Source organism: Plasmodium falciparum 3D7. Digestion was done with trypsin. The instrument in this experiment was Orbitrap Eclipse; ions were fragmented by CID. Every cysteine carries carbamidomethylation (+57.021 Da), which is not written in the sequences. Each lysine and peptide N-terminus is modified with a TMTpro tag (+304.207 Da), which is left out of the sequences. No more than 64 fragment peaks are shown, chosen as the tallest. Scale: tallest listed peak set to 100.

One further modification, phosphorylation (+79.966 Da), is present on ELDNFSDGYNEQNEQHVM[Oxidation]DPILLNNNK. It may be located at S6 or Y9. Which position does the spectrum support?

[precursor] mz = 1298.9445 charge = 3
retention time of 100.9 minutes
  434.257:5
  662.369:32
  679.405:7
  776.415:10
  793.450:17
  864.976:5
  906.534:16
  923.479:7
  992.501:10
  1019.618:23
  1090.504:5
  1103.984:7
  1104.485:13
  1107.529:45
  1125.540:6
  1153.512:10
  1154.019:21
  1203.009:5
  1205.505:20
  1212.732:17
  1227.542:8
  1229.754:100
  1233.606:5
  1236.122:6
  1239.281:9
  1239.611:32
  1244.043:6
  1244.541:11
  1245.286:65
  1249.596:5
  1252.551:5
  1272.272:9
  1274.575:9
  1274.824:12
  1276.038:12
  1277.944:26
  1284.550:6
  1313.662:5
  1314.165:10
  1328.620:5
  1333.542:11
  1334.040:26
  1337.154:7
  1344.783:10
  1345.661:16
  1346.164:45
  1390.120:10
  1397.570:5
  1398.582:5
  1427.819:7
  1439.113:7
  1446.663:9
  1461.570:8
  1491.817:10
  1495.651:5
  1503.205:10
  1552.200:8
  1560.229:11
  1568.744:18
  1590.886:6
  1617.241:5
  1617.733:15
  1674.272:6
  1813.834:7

The site is S6, that is, ELDNFS[Phospho]DGYNEQNEQHVM[Oxidation]DPILLNNNK. Supporting ion data: b7 at 1205.505 and y20^2 at 1345.661. Fit: S6, not Y9.

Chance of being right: 0.98
Ion assignments:
679.405	y3
793.450	y4
906.534	y5
1019.618	y6
1229.754	y8
1344.783	y9
1491.817	y10
1590.886	y11
1345.661	y20^2
1617.241	y24^2
434.257	b1
662.369	b3
776.415	b4
923.479	b5
1205.505	b7
1333.542	b19^2
1212.732	y8-NH3
1427.819	y10-CH4SO
1313.662	y20-CH4SO^2
1337.154	y20-NH3^2
992.501	b6-H3PO4
1107.529	b7-H3PO4
1103.984	b16-H3PO4^2
1153.512	b17-H3PO4^2
1284.550	b19-H3PO4^2
1104.485	b16-H3PO4^2 13C
1154.019	b17-H3PO4^2 13C
1314.165	y20-CH4SO^2 13C
1334.040	b19^2 13C
1346.164	y20^2 13C
1617.733	y24^2 13C